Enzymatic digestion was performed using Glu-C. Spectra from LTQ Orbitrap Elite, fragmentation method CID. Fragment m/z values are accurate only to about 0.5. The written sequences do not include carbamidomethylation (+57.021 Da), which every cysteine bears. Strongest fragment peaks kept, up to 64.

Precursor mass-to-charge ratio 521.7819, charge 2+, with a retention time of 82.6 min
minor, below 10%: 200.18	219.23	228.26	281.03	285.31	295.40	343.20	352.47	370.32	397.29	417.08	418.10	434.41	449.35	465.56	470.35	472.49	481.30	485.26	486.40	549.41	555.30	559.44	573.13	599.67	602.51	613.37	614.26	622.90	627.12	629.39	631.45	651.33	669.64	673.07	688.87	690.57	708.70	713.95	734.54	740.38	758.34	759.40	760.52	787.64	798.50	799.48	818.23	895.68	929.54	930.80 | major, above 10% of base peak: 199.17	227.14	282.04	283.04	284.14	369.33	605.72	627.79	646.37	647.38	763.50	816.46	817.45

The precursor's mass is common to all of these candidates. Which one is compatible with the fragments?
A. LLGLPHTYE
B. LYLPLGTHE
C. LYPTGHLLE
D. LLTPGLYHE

Final answer: A, LLGLPHTYE. The number of matched b and y ions is 11 for A, 5 for B, 4 for C and 8 for D.

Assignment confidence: 0.99
Fragment matches:
816.46  y7
646.37  y5
817.45  y7 isotope
199.17  a2
227.14  b2
284.14  b3
369.33  a4
647.38  y5 isotope
465.56  y8 2+
397.29  b4
798.50  y7-H2O
929.54  y8
895.68  b8
759.40  y6
799.48  y7-H2O isotope
549.41  y4
613.37  b6-H2O
631.45  b6
760.52  y6 isotope